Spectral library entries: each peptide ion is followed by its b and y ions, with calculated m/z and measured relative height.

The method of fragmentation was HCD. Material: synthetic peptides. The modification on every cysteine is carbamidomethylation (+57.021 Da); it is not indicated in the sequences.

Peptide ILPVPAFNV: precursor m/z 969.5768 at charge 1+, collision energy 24
227.175/1.3% <b2>;
232.129/0.2% <y2>;
324.228/4.0% <b3>;
379.198/1.5% <y3>;
423.297/5.3% <b4>;
450.235/0.2% <y4>;
520.349/0.9% <b5>;
547.287/100.0% <y5>;
591.386/3.2% <b6>;
646.356/0.8% <y6>;
738.455/9.9% <b7>;
743.409/67.9% <y7>;
852.498/4.1% <b8>;
856.493/2.0% <y8>

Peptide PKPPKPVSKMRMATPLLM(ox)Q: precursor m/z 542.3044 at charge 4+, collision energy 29
147.076/100.0% <y1>;
226.155/62.0% <b2>;
274.681/4.6% <b5^2>;
294.112/34.2% <y2>;
323.208/12.2% <b3>;
407.196/3.8% <y3>;
517.295/8.7% <b14^3>;
540.287/3.6% <y14^3>;
549.646/15.4% <b15^3>;
587.341/38.4% <b16^3>;
617.333/6.0% <y5>;
625.035/21.7% <b17^3>;
668.351/15.7% <y11^2>;
674.047/6.2% <b18^3>;
689.396/10.3% <b12^2>;
690.386/3.9% <y18^3>;
775.439/15.3% <b14^2>;
880.507/72.7% <b16^2>;
937.049/23.5% <b17^2>

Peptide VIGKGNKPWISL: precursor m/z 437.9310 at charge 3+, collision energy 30
132.102/72.7% <y1>;
213.160/35.2% <b2>;
219.134/100.0% <y2>;
270.181/1.6% <b3>;
332.218/4.3% <y3>;
398.276/1.2% <b4>;
455.298/1.0% <b5>;
490.787/2.4% <b9^2>;
521.806/10.2% <y9^2>;
547.329/2.7% <b10^2>;
550.317/52.4% <y10^2>;
569.341/4.4% <b6>;
590.846/6.1% <b11^2>;
606.859/31.6% <y11^2>;
615.350/13.1% <y5>;
743.445/3.0% <y6>;
857.488/3.1% <y7>;
914.509/18.7% <y8>;
980.568/1.3% <b9>;
1099.626/2.7% <y10>

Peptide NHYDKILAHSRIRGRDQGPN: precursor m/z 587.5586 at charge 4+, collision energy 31
133.061/7.8% <y1>;
230.114/3.6% <y2>;
252.109/39.7% <b2>;
386.193/1.1% <b6^2>;
415.194/7.0% <y4>;
464.912/1.3% <y12^3>;
488.591/1.2% <y13^3>;
526.285/3.1% <y14^3>;
530.199/2.6% <b4>;
563.980/2.9% <y15^3>;
606.671/18.8% <b15^3>;
606.678/18.8% <y16^3>;
628.334/1.5% <y11^2>;
645.014/31.4% <b16^3>;
645.021/31.4% <y17^3>;
658.294/1.8% <b5>;
687.700/1.2% <b17^3>;
696.864/3.1% <y12^2>;
699.375/100.0% <y18^3>;
732.382/2.8% <y13^2>;
745.061/2.4% <y19^3>;
788.924/3.4% <y14^2>

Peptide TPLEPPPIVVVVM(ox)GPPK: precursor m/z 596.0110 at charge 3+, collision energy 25
147.113/18.2% <y1>;
171.113/11.9% <y3^2>;
244.166/14.9% <y2>;
341.218/27.4% <y3>;
372.210/13.2% <y7^2>;
398.240/32.6% <y4>;
421.744/16.0% <y8^2>;
441.234/9.0% <b4>;
471.278/11.8% <y9^2>;
538.287/12.8% <b5>;
545.275/20.5% <y5>;
635.340/19.7% <b6>;
644.344/73.8% <y6>;
743.412/100.0% <y7>;
842.480/80.9% <y8>;
845.477/96.8% <b8>;
941.549/26.7% <y9>;
944.545/78.0% <b9>;
1043.614/25.4% <b10>

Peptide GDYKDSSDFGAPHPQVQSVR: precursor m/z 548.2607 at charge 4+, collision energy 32
173.056/10.0% <b2>;
175.119/4.5% <y1>;
274.187/0.6% <y2>;
336.119/1.2% <b3>;
361.219/3.8% <y3>;
407.233/10.9% <y7^2>;
434.670/1.3% <b8^2>;
441.570/3.3% <y12^3>;
464.214/1.0% <b4>;
475.762/12.1% <y8^2>;
489.278/4.7% <y4>;
508.204/0.6% <b9^2>;
524.288/42.1% <y9^2>;
536.715/0.4% <b10^2>;
559.807/10.3% <y10^2>;
579.241/4.8% <b5>;
588.318/100.0% <y11^2>;
618.975/4.3% <y17^3>;
661.852/31.7% <y12^2>;
666.273/4.6% <b6>;
673.329/4.6% <y18^3>;
711.671/0.5% <y19^3>;
716.405/3.5% <y6>;
719.365/9.0% <y13^2>;
753.305/3.4% <b7>;
762.881/1.3% <y14^2>;
801.845/0.4% <b15^2>;
806.397/1.5% <y15^2>;
813.458/77.5% <y7>;
863.911/5.6% <y16^2>;
868.332/28.9% <b8>;
950.517/5.5% <y8>;
1047.569/4.7% <y9>;
1072.422/1.1% <b10>;
1175.628/0.6% <y11>

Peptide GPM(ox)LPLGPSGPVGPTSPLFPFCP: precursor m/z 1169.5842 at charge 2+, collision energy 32
116.071/5.6% <y1>;
276.101/100.0% <y2>;
302.117/18.2% <b3>;
415.201/21.0% <b4>;
423.170/9.6% <y3>;
520.222/85.7% <y4>;
625.338/17.3% <b6>;
667.291/23.8% <y5>;
682.359/17.1% <b7>;
780.375/4.9% <y6>;
866.444/7.4% <b9>;
877.428/6.5% <y7>;
923.466/6.1% <b10>;
1119.587/36.1% <b12>;
1176.608/20.5% <b13>;
1374.709/5.6% <b15>;
1461.741/9.8% <b16>;
1671.877/4.8% <b18>;
1818.946/13.2% <b19>

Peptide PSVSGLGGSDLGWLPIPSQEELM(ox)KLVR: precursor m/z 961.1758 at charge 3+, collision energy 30
175.119/10.7% <y1>;
185.092/10.5% <b2>;
274.187/3.7% <y2>;
284.160/4.9% <b3>;
371.193/7.9% <b4>;
515.366/4.4% <y4>;
541.298/10.1% <b6>;
598.320/3.7% <b7>;
624.834/7.3% <y10^2>;
673.361/100.0% <y11^2>;
729.903/3.6% <y12^2>;
742.373/4.7% <b9>;
778.429/31.0% <y13^2>;
834.971/9.2% <y14^2>;
857.400/11.6% <b10>;
904.528/5.2% <y7>;
970.484/8.9% <b11>;
1027.505/34.8% <b12>;
1033.571/5.9% <y8>;
1171.115/5.6% <y21^2>;
1213.585/26.4% <b13>;
1248.662/11.2% <y10>;
1299.683/5.9% <y24^2>;
1326.669/28.5% <b14>;
1345.714/52.1% <y11>;
1536.806/9.0% <b16>;
1555.851/23.6% <y13>